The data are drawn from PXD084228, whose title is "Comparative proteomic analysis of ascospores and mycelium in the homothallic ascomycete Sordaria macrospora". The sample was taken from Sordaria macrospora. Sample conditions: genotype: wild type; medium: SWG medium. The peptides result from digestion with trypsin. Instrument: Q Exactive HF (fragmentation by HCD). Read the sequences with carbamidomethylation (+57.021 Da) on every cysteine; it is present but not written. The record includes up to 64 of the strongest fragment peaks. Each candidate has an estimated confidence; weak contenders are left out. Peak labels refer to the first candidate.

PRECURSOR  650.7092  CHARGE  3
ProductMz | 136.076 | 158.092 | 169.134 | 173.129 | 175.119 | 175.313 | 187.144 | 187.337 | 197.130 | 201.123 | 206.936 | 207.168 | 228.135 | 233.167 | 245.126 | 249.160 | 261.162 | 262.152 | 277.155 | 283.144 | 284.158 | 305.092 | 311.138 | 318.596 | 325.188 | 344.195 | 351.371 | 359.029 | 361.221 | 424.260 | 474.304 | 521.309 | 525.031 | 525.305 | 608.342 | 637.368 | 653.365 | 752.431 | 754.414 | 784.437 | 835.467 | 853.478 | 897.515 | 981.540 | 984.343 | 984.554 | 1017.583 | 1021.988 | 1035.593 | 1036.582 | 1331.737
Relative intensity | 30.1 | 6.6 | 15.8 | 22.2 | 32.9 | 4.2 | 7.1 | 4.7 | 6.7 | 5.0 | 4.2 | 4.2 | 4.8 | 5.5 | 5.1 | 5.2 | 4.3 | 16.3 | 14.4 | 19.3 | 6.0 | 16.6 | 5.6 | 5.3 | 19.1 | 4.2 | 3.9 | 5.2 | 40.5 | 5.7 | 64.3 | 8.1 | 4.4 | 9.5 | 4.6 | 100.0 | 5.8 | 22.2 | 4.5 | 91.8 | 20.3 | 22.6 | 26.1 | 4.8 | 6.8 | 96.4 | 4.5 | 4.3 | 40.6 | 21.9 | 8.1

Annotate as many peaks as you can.
- y1 +R, 175.12
- y2 +S, 262.15
- y3 +V, 361.22
- y4 +L, 474.30
- y5 +Y, 637.37
- y6 +F, 784.44
- y7 +L, 897.52
- y8 +S, 984.55
- b2 +VP, 197.13
- b4 +VQ, 424.26
- b5 +T, 525.31
- b7 +LN, 752.43
- b8 +T, 853.48
- y1-NH3, 158.09
- y2-NH3, 245.13
- y3-NH3, 344.20
- b8-H2O, 835.47
- b10-H2O, 1035.59
- a2, 169.13
- internal LS-CO, 173.13
- internal LS, 201.12
- internal VQ, 228.14
- internal LF-CO, 233.17
- internal YL-CO, 249.16
- internal LF, 261.16
- internal YL, 277.16
- internal FY-CO, 283.14
- internal FY, 311.14
- internal PVQ, 325.19
- internal PVQTLN, 653.37
- Imm-Y, 136.08

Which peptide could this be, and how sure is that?
VPVQTLNTLSLFYLVSR (very strong)

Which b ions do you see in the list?
b2, b4, b5, b7 and b8.